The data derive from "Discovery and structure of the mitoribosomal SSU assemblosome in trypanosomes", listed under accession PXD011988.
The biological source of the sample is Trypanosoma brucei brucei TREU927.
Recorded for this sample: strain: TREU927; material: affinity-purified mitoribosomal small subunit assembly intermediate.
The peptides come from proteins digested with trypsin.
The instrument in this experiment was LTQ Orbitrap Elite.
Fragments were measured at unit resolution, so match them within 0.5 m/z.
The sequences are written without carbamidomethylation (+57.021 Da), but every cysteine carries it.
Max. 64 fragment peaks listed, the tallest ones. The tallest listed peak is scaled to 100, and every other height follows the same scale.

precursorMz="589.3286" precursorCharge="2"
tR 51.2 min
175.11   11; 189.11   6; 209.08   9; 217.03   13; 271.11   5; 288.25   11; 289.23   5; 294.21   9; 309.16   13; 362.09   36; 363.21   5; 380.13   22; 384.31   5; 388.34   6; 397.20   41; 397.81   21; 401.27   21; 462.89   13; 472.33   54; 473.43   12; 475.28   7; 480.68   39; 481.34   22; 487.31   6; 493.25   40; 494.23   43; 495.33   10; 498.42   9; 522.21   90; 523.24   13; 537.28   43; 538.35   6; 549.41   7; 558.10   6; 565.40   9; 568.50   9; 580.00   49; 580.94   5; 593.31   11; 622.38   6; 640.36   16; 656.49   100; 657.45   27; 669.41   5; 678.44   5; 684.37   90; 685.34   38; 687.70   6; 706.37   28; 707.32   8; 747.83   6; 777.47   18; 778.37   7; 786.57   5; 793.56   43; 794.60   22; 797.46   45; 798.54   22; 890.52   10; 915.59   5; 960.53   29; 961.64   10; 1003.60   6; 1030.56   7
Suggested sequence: (pyro)-QAAMHALALLR (secure)
PTMs: cyclisation to pyroglutamate on the N-terminus
Elemental formula: C52H88N16O13S
Calculated mass: 1176.6437 Da
Precursor error: -0.9 ppm
Cleavages seen: 9 of 10
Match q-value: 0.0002
Protein match: RNA editing associated helicase 2 (REH2, Q581T1)
Residues: 1084-1094
Species: Trypanosoma brucei
Neutral mass: 1176.643 Da
Explained peaks:
m/z 175.11: y1
m/z 288.25: y2
m/z 401.27: y3
m/z 472.33: y4
m/z 656.49: y6
m/z 793.56: y7
m/z 397.20: y7²⁺
m/z 462.89: y8²⁺
m/z 498.42: y9²⁺
m/z 522.21: b5
m/z 593.31: b6
m/z 706.37: b7
m/z 777.47: b8
m/z 890.52: b9
m/z 1003.60: b10
m/z 271.11: y2-NH3
m/z 384.31: y3-NH3
m/z 568.50: y5-NH3
m/z 678.44: a7
m/z 580.00: p-H2O²⁺
m/z 473.43: y4+i
m/z 523.24: b5+i
m/z 657.45: y6+i
m/z 707.32: b7+i
m/z 778.37: b8+i
m/z 794.60: y7+i